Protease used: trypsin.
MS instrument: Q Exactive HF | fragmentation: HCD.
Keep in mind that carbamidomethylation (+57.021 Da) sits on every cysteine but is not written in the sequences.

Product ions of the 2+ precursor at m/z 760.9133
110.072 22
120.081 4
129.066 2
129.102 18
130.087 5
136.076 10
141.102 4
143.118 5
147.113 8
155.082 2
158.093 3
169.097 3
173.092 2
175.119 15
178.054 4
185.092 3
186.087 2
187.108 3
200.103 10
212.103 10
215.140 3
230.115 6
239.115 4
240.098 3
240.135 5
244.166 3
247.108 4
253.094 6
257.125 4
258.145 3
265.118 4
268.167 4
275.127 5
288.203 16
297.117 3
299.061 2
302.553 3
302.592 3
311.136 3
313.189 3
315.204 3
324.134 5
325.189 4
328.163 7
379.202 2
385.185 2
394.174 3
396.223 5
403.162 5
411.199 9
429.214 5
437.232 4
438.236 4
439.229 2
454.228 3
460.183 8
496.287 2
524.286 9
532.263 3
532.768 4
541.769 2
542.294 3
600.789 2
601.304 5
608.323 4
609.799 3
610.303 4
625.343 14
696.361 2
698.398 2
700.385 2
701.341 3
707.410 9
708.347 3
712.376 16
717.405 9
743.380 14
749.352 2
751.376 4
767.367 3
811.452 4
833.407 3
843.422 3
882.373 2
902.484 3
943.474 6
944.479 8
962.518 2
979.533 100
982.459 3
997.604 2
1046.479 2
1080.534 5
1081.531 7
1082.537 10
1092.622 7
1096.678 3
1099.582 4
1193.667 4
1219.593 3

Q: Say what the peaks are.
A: y(1) +R = 175.12, y(6) = 625.34, y(7) +S = 712.38, y(8) +V = 811.45, y(10) +PA = 979.53, y(11) +L = 1092.62, y(12) +T = 1193.67, b(2) +AQ = 200.10, b(3) +Q = 328.16, b(4) +T = 429.21, b(5) +L = 542.29, y(1)-NH3 = 158.09, y(6)-NH3 = 608.32, y(10)-NH3 = 962.52, b(3)-NH3 = 311.14, b(4)-H2O = 411.20, b(5)-H2O = 524.29, int(AVS-H2O) = 240.14, int(GQA) = 257.13, int(AVS) = 258.15, int(PAV) = 268.17

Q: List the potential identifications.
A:
- AQQTLPAVSPPGQAR (very strong)

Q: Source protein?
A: Kinesin-like protein unc-104 (GEV33_013237, A0A8J6H897), residues 607 to 621.

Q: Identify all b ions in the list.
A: b2, b3, b4 and b5.

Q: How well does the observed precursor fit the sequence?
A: The calculated value is m/z 760.9126, and the resulting error is +0.9 ppm.